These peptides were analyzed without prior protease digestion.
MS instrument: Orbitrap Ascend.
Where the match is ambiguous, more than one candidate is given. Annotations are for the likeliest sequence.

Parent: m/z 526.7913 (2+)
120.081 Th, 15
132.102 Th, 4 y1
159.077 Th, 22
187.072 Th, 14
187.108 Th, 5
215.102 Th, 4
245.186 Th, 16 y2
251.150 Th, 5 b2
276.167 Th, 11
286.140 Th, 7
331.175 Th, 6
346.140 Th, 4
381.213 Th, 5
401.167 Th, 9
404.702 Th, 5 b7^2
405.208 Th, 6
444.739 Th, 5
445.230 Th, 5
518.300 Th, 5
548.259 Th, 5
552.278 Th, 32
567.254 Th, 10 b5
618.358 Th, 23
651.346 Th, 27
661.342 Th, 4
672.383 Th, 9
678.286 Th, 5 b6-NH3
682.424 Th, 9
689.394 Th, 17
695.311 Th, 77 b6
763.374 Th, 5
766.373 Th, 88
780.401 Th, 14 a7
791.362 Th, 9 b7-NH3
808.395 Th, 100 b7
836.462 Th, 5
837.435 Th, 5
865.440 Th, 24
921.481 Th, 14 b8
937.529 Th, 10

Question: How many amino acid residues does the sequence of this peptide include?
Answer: It has 9 residues.

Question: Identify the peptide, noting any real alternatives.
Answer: IHNSDQILL
Conf.: 98%
Other contenders: n/a
Probably co-isolated: DAVDVFETR (2+), giving 187.07 b2; 276.17 y2; 286.14 b3; 401.17 b4; 405.21 y3; 552.28 y4; 651.35 y5; 766.37 y6; 865.44 y7